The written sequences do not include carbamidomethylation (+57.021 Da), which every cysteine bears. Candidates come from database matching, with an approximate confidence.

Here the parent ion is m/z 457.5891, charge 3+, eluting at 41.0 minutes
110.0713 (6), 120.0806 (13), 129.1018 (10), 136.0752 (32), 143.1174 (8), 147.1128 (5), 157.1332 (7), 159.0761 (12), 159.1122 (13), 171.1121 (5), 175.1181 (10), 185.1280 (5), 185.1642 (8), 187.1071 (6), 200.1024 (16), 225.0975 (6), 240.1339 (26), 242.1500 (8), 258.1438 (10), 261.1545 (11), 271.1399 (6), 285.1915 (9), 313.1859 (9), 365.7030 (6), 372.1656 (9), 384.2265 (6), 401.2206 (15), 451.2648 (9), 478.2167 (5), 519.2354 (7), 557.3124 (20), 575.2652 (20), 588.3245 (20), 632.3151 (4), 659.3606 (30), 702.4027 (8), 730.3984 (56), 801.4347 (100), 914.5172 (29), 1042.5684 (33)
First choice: KEQAKSPQWLR [90%]
PTMs: none
Formula: C61H99N19O17
Precursor error: -0.8 ppm
Matched intensity: 15%
Bond coverage: 3 of 10
Protein's organism: Sordaria macrospora
Annotation:
110.0713 6 n/a
120.0806 13 n/a
129.1018 10 n/a
136.0752 32 n/a
143.1174 8 n/a
147.1128 5 n/a
157.1332 7 n/a
159.0761 12 n/a
159.1122 13 n/a
171.1121 5 n/a
175.1181 10 y1
185.1280 5 n/a
185.1642 8 n/a
187.1071 6 n/a
200.1024 16 n/a
225.0975 6 n/a
240.1339 26 b2-H2O
242.1500 8 n/a
258.1438 10 b2
261.1545 11 n/a
271.1399 6 n/a
285.1915 9 n/a
313.1859 9 n/a
365.7030 6 n/a
372.1656 9 n/a
384.2265 6 n/a
401.2206 15 n/a
451.2648 9 n/a
478.2167 5 n/a
519.2354 7 n/a
557.3124 20 y9^2
575.2652 20 n/a
588.3245 20 n/a
632.3151 4 n/a
659.3606 30 n/a
702.4027 8 n/a
730.3984 56 n/a
801.4347 100 n/a
914.5172 29 y7
1042.5684 33 n/a
Apparently also in the isolation window: SHFFLYPDSEK, charge 3, m/z 457.22; its peaks: y1 147.1128, b2 225.0975, b3 372.1656, y4 478.2167, b4 519.2354, y5 575.2652, b5 632.3151

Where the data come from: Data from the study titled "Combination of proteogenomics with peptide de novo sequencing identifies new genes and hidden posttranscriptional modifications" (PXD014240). Species of origin: Sordaria macrospora. Sample details: strain: R19027 (wild type); genotype: wild type; genome: PRJNA391581; material: mycelium; time: 7 days; medium: BMM liquid medium; method: trypsin digestion, pH 8. The enzyme used for digestion was trypsin.